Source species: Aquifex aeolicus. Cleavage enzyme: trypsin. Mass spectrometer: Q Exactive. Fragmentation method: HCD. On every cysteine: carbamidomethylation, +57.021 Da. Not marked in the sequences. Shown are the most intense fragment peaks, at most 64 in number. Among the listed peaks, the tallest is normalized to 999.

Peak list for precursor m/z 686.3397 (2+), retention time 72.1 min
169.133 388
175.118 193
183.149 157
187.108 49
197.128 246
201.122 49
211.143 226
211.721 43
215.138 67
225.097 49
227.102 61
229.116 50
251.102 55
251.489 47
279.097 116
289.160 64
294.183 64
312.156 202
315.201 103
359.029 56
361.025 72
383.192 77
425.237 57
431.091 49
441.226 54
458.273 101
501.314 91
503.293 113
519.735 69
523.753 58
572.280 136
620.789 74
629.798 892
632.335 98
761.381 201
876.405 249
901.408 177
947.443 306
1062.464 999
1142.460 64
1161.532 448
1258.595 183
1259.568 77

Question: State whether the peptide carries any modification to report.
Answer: No modifications to list.

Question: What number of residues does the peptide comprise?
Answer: Residue count: 12.

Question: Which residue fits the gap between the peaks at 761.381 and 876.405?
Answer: Observed difference: 115.024. Matching residue: aspartate (D). Residue mass: 115.027.

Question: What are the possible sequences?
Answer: IPVDADEETLNR 0.99

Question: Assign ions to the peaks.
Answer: y1 175.118; y2 289.160; y4 503.293; y5 632.335; y6 761.381; y7 876.405; y8 947.443; y9 1062.464; y10 1161.532; y11 1258.595; y11++ 629.798; b2 211.143; b4 425.237; y11-H2O++ 620.789; a2 183.149; internal PV-CO 169.133; internal PV 197.128; internal TL 215.138; internal PVD 312.156; internal PVDA 383.192

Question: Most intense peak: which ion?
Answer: The ion observed at m/z 1062.464 is y9. It represents the last 9 residues (DADEETLNR), charge 1+.

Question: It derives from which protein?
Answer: Chaperone protein ClpB (clpB, O67588), residues 849 to 860.

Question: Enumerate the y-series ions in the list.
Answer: y1, y2, y4, y5, y6, y7, y8, y9, y10 and y11.

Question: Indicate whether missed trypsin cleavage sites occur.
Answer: None were missed.